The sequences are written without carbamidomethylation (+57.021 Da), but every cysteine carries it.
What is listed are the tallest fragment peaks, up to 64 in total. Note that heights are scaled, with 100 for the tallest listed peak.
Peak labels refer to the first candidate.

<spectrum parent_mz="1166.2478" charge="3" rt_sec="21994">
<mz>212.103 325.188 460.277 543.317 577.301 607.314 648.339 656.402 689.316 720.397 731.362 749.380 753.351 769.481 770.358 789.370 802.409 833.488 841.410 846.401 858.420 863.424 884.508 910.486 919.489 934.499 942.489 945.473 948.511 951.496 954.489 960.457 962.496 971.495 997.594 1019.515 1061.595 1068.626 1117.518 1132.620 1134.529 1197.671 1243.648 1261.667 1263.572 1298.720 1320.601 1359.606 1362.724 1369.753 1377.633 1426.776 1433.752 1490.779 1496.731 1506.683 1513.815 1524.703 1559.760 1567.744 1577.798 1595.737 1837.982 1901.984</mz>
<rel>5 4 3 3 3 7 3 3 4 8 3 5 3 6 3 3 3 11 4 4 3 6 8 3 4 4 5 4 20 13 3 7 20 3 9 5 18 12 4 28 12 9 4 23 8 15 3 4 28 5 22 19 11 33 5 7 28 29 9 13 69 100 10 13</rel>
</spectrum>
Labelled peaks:
* 460.277 = y4
* 607.314 = y5
* 720.397 = y6
* 833.488 = y7
* 948.511 = y8
* 1061.595 = y9
* 1132.620 = y10
* 1261.667 = y11
* 1362.724 = y12
* 1433.752 = y13
* 1490.779 = y14
* 1577.798 = y15
* 1901.984 = y18
* 951.496 = y18++
* 577.301 = b5
* 648.339 = b6
* 749.380 = b7
* 863.424 = b8
* 962.496 = b9
* 1019.515 = b10
* 1134.529 = b11
* 1263.572 = b12
* 1320.601 = b13
* 1377.633 = b14
* 689.316 = b14++
* 1524.703 = b15
* 1595.737 = b16
* 960.457 = b19++
* 543.317 = y5-CH4SO
* 656.402 = y6-CH4SO
* 769.481 = y7-CH4SO
* 884.508 = y8-CH4SO
* 997.594 = y9-CH4SO
* 1068.626 = y10-CH4SO
* 1197.671 = y11-CH4SO
* 1243.648 = y11-H2O
* 1298.720 = y12-CH4SO
* 1369.753 = y13-CH4SO
* 1426.776 = y14-CH4SO
* 1513.815 = y15-CH4SO
* 1837.982 = y18-CH4SO
* 942.489 = y18-H2O++
* 731.362 = b7-H2O
* 846.401 = b8-NH3
* 945.473 = b9-NH3
* 1117.518 = b11-NH3
* 1359.606 = b14-H2O
* 1506.683 = b15-H2O
* 789.370 = b16-H2O++
* 934.499 = a9
* 1567.744 = a16
* 212.103 = internal PN
* 325.188 = internal PNI
Possible sequences: {"KYGLDATNVGDEGGFAPNISGATEALDLLM(+15.99)EAIK": "99%"}
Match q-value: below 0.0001
Protein match: Enolase 2 (ENO2, Q9BPL7)
Position in protein: 206-239
Protein's organism: Toxoplasma gondii

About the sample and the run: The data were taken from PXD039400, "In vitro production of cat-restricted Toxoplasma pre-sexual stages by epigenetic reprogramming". Species listed for the study: Homo sapiens and Toxoplasma gondii RH. Sample details: strain: RH AP2XII-1 mAID / AP2XI-2 mAID; material: infected human foreskin fibroblast cells; genotype: AP2XII-1 and AP2XI-2 conditional double knockdown (auxin-inducible degron); treatment: indole-3-acetic acid (AP2 depletion); time: 48 h; medium: DMEM with 10% fetal bovine serum. Proteins were proteolysed with trypsin. Run on Q Exactive HF.